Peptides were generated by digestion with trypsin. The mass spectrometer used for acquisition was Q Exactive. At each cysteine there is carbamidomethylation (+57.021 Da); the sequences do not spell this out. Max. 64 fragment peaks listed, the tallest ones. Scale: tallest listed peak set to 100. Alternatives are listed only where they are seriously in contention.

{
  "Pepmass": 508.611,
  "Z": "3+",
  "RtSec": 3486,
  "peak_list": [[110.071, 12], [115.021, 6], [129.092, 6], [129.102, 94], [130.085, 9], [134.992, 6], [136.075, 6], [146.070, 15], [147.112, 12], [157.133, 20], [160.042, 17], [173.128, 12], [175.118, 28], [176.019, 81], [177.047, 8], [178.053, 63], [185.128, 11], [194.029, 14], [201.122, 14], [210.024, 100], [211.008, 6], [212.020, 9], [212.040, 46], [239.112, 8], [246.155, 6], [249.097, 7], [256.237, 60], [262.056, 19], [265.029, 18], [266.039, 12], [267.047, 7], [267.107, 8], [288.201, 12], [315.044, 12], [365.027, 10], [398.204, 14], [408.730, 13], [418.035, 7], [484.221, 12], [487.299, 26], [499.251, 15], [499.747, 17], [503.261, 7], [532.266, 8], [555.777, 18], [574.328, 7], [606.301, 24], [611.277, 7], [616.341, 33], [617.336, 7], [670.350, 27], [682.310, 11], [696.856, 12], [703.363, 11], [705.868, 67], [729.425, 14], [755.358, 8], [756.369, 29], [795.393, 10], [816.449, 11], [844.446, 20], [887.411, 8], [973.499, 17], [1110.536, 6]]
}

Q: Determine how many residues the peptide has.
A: It has 13 residues.

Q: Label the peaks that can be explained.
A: 175.118 y1 +R, 288.201 y2 +I, 487.299 y4 +AQ, 616.341 y5 +E, 729.425 y6 +I, 844.446 y7 +D, 973.499 y8 +E, 1110.536 y9 +H, 555.777 y9(2+), 606.301 y10(2+) +T, 670.350 y11(2+) +K, 705.868 y12(2+) +A, 185.128 b2 +IA, 795.393 b7, 398.204 b7(2+), 696.856 y12-18(2+), 157.133 a2, 110.071 imm. H

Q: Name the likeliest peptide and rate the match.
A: IAKTHEDIEAQIR
Certainty: confident

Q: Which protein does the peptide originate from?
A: Splicing factor 3B subunit 1 (SF3B1, O75533, Homo sapiens), residues 4 to 16; it is shared, with other genes numbering 1.

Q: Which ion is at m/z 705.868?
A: What appears at m/z 705.868 is y12(2+), namely the last 12 residues (AKTHEDIEAQIR), charge 2+.

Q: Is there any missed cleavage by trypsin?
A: It contains 1, located after K3.

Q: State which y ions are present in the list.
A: y1, y2, y4, y5, y6, y7, y8, y9, y10, y11 and y12.